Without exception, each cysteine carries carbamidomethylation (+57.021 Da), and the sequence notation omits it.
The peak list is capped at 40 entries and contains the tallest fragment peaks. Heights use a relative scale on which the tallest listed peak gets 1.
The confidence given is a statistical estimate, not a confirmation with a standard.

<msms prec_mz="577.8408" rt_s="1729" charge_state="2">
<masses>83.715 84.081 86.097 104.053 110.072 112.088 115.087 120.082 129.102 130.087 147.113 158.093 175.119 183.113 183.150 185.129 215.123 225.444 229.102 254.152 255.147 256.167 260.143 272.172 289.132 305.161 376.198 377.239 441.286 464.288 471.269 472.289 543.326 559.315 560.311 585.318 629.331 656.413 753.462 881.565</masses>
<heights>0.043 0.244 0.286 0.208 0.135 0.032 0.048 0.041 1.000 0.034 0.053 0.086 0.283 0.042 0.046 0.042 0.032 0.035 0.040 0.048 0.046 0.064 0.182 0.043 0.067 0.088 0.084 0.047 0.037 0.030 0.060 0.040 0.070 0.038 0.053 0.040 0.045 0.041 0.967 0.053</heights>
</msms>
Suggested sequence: AAMKPIATVPR
Conf.: 99%
Could also be: none
Precursor mass error: +2.5 ppm
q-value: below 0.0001
Labelled peaks: y1 175.119; y2 272.172; y4 472.289; y5 543.326; y6 656.413; y7 753.462; y7^2 377.239; y8 881.565; y8^2 441.286; y1-17 158.093; y2-17 255.147; a2 115.087; internal IA 185.129; internal MK 260.143; immonium K-17 84.081; immonium L/I 86.097; immonium M 104.053; immonium R-17 112.088

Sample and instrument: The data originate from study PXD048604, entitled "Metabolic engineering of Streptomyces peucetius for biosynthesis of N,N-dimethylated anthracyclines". The material is from Streptomyces peucetius subsp. caesius. Digestion was done with trypsin. Spectra were acquired by HCD fragmentation; the instrument was Q Exactive HF.